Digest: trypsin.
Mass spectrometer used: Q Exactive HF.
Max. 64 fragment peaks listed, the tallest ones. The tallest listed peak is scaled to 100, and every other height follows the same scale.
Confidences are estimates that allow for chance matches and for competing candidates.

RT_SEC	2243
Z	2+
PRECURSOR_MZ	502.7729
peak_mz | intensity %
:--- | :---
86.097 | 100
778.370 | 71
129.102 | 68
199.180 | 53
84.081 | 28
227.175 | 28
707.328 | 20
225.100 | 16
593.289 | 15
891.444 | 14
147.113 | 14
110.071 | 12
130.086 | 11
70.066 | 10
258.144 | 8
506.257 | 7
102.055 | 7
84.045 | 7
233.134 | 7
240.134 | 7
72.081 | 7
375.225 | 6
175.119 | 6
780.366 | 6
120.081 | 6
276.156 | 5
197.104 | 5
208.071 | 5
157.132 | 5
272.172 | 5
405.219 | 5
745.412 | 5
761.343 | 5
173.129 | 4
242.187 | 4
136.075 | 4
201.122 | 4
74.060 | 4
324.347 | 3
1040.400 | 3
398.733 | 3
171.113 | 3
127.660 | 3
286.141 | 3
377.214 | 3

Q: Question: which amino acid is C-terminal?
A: R (arginine).

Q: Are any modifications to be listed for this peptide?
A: None.

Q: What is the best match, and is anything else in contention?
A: {"LLANSETTR": "very high"}

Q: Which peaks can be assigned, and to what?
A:
immonium L/I 86.097
y7 778.370
a2 199.180
b2 227.175
y6 707.328
y5 593.289
y8 891.444
y4 506.257
immonium E 102.055
immonium E-H2O 84.045
y1 175.119
y7-NH3 761.343
immonium T 74.060
y3 377.214

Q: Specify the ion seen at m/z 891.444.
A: m/z 891.444, ion y8, the last 8 residues (LANSETTR), charge 1+.